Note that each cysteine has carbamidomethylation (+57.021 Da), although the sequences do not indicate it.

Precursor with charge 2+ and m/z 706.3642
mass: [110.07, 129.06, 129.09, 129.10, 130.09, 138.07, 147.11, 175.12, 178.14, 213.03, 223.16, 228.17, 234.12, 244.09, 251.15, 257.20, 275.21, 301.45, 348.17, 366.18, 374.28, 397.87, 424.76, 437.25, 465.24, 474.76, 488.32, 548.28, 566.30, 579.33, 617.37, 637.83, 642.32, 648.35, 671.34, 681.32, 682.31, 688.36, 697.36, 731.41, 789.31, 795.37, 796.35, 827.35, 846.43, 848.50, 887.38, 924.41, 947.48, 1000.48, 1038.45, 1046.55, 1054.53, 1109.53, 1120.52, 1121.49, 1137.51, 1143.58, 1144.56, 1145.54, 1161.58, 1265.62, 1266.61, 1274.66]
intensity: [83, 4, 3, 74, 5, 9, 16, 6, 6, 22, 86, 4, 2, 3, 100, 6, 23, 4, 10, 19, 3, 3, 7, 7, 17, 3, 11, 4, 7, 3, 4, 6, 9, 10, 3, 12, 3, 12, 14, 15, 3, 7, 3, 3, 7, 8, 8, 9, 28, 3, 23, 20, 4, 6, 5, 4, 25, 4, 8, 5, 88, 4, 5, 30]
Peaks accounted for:
147.11  y_1 +K
275.21  y_2 +K
374.28  y_3 +V
488.32  y_4 +N
617.37  y_5 +E
731.41  y_6 +N
846.43  y_7 +D
947.48  y_8 +T
1046.55  y_9 +V
1161.58  y_10 +D
1274.66  y_11 +L
637.83  y_11^2
251.15  b_2 +HL
366.18  b_3 +D
465.24  b_4 +V
566.30  b_5 +T
681.32  b_6 +D
795.37  b_7 +N
924.41  b_8 +E
1038.45  b_9 +N
1137.51  b_10 +V
1265.62  b_11 +K
129.10  y_1-H2O
130.09  y_1-NH3
257.20  y_2-H2O
1144.56  y_10-NH3
348.17  b_3-H2O
548.28  b_5-H2O
223.16  a_2
437.25  a_4
1109.53  a_10
697.36  precursor-H2O^2
228.17  int. VK
244.09  int. NE
110.07  imm H
Match: HLDVTDNENVKK
P(correct): 99%
Elemental formula: C59H98N18O22
Calculated mass: 1410.7103 Da
Precursor error: +2.5 ppm
Intensity explained: 83%
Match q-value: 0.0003
Protein: Dehydrogenase/reductase SDR family member 9 (dhrs9, Q6PBR3)
Organism: Danio rerio
Measured neutral mass: 1410.714 Da
Cleavage: one end was not made by the enzyme

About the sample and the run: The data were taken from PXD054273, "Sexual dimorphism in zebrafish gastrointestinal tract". The sample comes from Danio rerio. Label-free proteomics of the zebrafish gastrointestinal tract to identify proteins underlying sexual dimorphism in digestion, absorption and drug metabolism. Conditions of this sample: material: gastrointestinal tract. Digestion enzyme: trypsin. Fragmentation: HCD; instrument: Q Exactive HF.